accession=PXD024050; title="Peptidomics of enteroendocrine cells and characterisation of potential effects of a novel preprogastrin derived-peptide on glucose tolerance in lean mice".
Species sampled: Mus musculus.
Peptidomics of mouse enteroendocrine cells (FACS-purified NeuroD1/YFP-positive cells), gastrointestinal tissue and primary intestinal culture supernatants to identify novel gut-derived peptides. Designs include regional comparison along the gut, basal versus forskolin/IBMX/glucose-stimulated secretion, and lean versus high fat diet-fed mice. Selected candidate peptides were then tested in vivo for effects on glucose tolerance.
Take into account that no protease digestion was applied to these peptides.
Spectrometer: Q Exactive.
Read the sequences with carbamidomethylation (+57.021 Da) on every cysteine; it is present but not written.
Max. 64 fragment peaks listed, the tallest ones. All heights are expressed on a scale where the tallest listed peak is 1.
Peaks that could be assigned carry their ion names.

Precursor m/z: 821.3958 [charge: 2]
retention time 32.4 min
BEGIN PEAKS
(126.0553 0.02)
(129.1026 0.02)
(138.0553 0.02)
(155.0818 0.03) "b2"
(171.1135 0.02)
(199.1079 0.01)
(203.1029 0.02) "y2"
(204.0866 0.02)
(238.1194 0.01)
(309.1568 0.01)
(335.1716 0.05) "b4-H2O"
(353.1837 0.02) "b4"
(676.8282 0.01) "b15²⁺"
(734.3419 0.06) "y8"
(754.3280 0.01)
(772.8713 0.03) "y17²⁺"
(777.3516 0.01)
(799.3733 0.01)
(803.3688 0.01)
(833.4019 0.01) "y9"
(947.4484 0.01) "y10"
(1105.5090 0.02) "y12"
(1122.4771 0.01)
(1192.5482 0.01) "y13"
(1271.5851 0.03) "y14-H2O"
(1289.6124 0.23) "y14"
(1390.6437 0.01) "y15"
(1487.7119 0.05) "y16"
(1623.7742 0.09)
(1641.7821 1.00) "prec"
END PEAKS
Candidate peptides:
1. PGPTPSGTNVGSSGRSPS, probability 99%
PTMs: none | Calculated monoisotopic mass: 1640.7754 Da | Matched intensity: 85% | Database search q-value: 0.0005 | Source protein: Protein transport protein Sec61 subunit beta (Sec61b, Q9CQS8)